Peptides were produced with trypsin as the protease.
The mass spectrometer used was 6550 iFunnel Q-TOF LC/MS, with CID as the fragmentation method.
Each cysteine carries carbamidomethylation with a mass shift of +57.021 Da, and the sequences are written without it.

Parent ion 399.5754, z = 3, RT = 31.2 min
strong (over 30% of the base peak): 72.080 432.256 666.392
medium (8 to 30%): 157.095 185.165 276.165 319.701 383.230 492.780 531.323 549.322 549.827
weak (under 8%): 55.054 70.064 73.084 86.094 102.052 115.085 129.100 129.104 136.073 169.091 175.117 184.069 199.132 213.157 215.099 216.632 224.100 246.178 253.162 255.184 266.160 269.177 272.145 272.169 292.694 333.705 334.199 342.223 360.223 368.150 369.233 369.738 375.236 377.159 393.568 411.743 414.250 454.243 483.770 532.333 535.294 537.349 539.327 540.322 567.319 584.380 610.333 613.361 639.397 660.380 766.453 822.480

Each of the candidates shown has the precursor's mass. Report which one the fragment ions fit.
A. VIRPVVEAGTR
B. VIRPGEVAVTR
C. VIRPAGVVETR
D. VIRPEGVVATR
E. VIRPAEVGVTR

VIRPAEVGVTR, option E.

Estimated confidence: confident, 99%
Ions assigned: 70.064 -> immonium P; 72.080 -> immonium V; 73.084 -> immonium V isotope; 86.094 -> immonium L/I; 129.100 -> int VG-CO; 157.095 -> int VG; 175.117 -> y1+; 185.165 -> a2+; 213.157 -> b2+; 216.632 -> y4++; 269.177 -> b5++; 276.165 -> y2+; 333.705 -> b6++; 375.236 -> y3+; 383.230 -> b7++; 393.568 -> parent-H2O+++; 411.743 -> b8++; 414.250 -> y4-H2O+; 432.256 -> y4+; 483.770 -> y9-H2O++; 492.780 -> y9++; 531.323 -> y5+; 537.349 -> b5+; 540.322 -> y10-H2O++; 549.322 -> y10++; 549.827 -> y10++ isotope; 666.392 -> b6+; 822.480 -> b8+